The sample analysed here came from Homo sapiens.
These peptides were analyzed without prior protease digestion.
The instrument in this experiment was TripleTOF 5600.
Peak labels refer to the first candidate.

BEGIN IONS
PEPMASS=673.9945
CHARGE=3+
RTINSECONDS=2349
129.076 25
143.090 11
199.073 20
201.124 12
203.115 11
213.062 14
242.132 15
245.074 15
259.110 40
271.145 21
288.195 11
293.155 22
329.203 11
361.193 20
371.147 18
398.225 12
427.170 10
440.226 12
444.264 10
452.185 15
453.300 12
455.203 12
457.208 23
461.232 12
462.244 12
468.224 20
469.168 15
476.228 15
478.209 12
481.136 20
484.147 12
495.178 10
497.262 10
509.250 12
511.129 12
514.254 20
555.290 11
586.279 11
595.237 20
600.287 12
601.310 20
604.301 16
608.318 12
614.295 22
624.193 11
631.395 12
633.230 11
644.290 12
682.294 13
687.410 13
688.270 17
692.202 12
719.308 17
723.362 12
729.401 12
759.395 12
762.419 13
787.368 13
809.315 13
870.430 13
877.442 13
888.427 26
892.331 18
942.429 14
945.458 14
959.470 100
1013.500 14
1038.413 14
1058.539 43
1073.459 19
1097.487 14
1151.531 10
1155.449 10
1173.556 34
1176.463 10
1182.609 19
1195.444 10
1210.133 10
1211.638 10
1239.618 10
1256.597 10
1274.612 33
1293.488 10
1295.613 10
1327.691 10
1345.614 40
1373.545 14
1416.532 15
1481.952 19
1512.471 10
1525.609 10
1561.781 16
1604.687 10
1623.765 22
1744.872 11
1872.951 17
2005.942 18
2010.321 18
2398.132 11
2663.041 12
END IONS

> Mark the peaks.
959.470,b8
1058.539,b9
1345.614,b12
1173.556,b10
1274.612,b11
888.427,b7
271.145,int. AAQ
601.310,b5
514.254,b4
1872.951,y17-H2O
604.301,y5
476.228,y4
245.074,b2
942.429,b8-NH3
870.430,b7-H2O
787.368,b6
1744.872,b16
586.279,y5-H2O
1256.597,b11-H2O

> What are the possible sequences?
EDLRSWTAVDTAAQISEQ 0.99

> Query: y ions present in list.
y4 and y5.

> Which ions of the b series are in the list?
b2, b4, b5, b6, b7, b8, b9, b10, b11, b12 and b16.

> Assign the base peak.
The ion b8 accounts for m/z 959.470: the first 8 residues (EDLRSWTA), charge 1+.